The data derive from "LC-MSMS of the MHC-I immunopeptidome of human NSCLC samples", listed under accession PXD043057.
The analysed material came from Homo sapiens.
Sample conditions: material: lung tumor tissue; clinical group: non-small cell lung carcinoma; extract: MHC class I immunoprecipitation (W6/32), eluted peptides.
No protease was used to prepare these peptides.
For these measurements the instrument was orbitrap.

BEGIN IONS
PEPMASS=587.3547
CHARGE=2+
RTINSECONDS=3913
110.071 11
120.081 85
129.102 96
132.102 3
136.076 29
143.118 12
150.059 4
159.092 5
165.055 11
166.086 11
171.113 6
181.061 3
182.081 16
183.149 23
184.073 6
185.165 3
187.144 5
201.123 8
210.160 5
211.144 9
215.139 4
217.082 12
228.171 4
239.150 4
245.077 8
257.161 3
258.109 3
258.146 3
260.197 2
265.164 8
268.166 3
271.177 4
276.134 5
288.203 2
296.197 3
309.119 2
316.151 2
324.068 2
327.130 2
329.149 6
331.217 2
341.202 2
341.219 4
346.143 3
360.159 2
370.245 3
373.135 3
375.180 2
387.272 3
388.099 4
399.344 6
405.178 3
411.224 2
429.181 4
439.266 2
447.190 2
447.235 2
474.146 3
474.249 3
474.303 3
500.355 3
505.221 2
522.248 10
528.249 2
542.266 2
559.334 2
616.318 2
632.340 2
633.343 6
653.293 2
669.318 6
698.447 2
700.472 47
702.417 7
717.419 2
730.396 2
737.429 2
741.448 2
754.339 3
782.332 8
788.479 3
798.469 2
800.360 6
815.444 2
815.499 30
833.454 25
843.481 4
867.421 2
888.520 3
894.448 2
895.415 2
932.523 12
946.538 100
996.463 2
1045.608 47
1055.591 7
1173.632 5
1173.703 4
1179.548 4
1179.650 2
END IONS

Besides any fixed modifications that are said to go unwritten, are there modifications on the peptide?
No modifications to list.

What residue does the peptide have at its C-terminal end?
L/I = leucine or isoleucine.

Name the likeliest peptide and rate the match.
{"KVMDLSIVRL": "99%"}

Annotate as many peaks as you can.
  132.10 y(1)
  210.16 b(2)-18
  211.14 b(2)-17
  228.17 b(2)
  271.18 y(2)-17
  288.20 y(2)
  316.15 int DLS
  331.22 a(3)
  341.20 b(3)-18
  346.14 int VMD
  360.16 int MDL
  370.25 y(3)-17
  387.27 y(3)
  447.19 int MDLS
  500.36 y(4)
  700.47 y(6)
  798.47 y(7)-17
  815.50 y(7)
  946.54 y(8)
  1045.61 y(9)
  1173.70 prec

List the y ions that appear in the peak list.
y1, y2, y3, y4, y6, y7, y8 and y9.

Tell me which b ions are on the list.
b2.

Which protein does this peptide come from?
Nuclear factor NF-kappa-B p100 subunit (NFKB2, Q00653), residues 183 to 192.

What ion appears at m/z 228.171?
mz=228.171; ion=b(2); description=the first 2 residues (KV), charge 1+